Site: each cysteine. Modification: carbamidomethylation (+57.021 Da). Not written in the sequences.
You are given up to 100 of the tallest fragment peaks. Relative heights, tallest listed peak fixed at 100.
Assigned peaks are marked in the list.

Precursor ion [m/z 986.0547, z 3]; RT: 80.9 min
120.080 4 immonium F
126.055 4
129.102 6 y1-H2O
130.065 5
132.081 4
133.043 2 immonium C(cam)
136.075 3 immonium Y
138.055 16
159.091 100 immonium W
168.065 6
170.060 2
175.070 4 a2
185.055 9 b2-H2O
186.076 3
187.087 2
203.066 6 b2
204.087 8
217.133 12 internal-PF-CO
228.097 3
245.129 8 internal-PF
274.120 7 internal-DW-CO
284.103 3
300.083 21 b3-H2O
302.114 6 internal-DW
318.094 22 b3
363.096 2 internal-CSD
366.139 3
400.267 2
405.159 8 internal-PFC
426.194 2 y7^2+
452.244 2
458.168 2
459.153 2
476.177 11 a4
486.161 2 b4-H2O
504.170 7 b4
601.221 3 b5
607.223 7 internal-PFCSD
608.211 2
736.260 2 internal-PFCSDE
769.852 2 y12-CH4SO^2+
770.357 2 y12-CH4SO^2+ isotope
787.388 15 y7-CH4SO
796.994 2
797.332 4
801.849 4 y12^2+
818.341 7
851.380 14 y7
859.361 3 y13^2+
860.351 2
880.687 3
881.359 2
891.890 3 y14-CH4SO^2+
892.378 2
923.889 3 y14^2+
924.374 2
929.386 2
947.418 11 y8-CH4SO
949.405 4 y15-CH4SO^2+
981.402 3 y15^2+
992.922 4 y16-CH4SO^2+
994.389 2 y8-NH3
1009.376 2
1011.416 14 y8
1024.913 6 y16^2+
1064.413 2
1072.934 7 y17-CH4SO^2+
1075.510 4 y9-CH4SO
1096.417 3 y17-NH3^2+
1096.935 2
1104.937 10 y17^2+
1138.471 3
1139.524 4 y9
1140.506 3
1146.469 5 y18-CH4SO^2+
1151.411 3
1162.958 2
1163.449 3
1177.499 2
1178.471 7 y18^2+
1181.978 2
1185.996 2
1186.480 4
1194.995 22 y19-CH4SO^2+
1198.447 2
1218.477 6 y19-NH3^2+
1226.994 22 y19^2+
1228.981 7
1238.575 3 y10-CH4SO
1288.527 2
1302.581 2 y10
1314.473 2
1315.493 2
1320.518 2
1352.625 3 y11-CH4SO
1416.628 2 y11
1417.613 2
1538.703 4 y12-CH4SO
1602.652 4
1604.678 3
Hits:
1) DSDWPFCSDEDWNYKCPSGCRM[Oxidation]K (confident, 99%)
Calculated mass: 2955.1357 Da
Precursor mass error: +2.2 ppm
Bond coverage: 15 of 22
Protein match: Fibrinogen alpha chain (FGA, P02671)
Position in protein: 49-71
Species: Homo sapiens
Order not shown by the fragments: D1-S2, P17-K23

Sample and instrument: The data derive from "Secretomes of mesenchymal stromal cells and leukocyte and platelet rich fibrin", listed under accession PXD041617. This sample is of Homo sapiens origin. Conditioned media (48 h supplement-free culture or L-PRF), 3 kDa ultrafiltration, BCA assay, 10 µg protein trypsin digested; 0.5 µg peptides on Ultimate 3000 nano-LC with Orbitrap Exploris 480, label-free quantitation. Sample details: material: L-PRF conditioned medium; extract: conditioned medium, 3 kDa ultrafiltration. Proteolytic enzyme: trypsin. Peptide fragmentation: HCD.